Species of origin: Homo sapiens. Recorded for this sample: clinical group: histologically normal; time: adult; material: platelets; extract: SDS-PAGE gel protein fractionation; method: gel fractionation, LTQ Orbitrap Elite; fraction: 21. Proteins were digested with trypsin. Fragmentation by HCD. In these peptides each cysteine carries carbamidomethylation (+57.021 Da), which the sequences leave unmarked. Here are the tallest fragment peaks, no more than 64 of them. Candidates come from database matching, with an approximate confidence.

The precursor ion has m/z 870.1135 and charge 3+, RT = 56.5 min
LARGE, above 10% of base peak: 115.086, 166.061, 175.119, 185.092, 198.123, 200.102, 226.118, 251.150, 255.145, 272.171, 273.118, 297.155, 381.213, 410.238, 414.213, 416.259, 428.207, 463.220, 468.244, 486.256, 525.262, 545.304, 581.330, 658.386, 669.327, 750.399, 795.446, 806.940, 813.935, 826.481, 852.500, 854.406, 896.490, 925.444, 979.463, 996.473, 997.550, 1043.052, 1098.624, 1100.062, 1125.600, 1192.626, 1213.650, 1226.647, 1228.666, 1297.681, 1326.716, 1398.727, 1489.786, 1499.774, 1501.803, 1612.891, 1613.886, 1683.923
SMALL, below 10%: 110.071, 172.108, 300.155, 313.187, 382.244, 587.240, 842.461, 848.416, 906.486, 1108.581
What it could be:
1. PQALDSGQGAALTTATQTTHLELQR (99%)
Modified residues: none
Elemental formula: C109H182N34O40
Explained intensity: 71%
Bond coverage: 21 of 24
From protein: Platelet glycoprotein Ib alpha chain (GP1BA, P07359)
Taxon: Homo sapiens
Measured neutral mass: 2607.319 Da
Residues whose order the peaks leave open: P1-Q2, S6-G7, L23-Q24
Assigned peaks: imm H 110.071 | QA-CO internal 172.108 | y1 175.119 | a2 198.123 | QA internal 200.102 | b2 226.118 | HL internal 251.150 | SGQ internal 273.118 | b3 297.155 | ALD internal 300.155 | QAL internal 313.187 | a4 382.244 | b4 410.238 | y3 416.259 | b5 525.262 | y4 545.304 | y5 658.386 | b7 669.327 | y13++ 750.399 | y6 795.446 | y14++ 806.940 | y15++ 842.461 | b9 854.406 | y7 896.490 | y17++ 906.486 | b10 925.444 | b11-NH3 979.463 | b11 996.473 | y8 997.550 | y21++ 1100.062 | y9-NH3 1108.581 | y9 1125.600 | y10 1226.647 | y11 1297.681 | y12 1398.727 | y13 1499.774 | y14 1612.891 | y14 isotope 1613.886 | y15 1683.923